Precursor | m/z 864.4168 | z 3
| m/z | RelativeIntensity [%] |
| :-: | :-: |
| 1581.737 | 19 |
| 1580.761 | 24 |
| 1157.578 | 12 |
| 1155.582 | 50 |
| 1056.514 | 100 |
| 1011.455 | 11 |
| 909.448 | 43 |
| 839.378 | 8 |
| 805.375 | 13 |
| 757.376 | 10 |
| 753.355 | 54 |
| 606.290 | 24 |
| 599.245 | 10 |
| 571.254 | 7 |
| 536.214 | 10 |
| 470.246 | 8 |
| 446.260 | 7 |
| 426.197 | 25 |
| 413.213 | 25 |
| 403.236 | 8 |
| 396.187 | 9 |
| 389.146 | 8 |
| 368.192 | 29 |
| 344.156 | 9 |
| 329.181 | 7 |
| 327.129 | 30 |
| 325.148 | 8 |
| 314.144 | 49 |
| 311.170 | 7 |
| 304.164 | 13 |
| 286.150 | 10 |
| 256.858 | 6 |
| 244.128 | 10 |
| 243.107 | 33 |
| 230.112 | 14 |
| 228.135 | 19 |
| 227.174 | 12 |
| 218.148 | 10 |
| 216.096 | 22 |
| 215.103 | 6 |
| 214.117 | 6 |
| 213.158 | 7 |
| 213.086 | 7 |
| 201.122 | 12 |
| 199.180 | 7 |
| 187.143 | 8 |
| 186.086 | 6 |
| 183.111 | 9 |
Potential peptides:
* GANAVGYTNYPDNVVFK[Formyl]FC[Carbamidomethyl]EVAK [90%]
PTMs: formylation on K17 and carbamidomethylation on C19; Error: +4.8 ppm; Cleavages seen: 11 of 22; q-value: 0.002; Measured neutral mass: 2590.229 Da
Identified fragments:
| m/z | ion |
|---|---|
| 186.086 | internal AN |
| 201.122 | y2-NH3 |
| 213.086 | internal PD |
| 214.117 | internal NV |
| 216.096 | internal TN |
| 218.148 | y2 |
| 228.135 | internal AVG |
| 243.107 | b3 |
| 286.150 | a4 |
| 304.164 | internal FK[Formyl] |
| 314.144 | b4 |
| 327.129 | internal PDN |
| 389.146 | internal C[Carbamidomethyl]EV |
| 396.187 | b5-NH3 |
| 413.213 | b5 |
| 426.197 | internal PDNV |
| 446.260 | y4 |
| 536.214 | internal FC[Carbamidomethyl]EV |
| 606.290 | y5 |
| 753.355 | y6 |
| 909.448 | y7 |
| 1011.455 | b10 |
| 1056.514 | y8 |
| 1155.582 | y9 |
| 1580.761 | y13 |

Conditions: The origin of the sample is Mus musculus. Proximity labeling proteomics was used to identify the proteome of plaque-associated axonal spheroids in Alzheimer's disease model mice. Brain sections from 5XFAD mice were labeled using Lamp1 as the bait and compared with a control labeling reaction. Proteins were subjected to digestion with trypsin. Mass spectrometer: Q Exactive. Fragmentation method: HCD.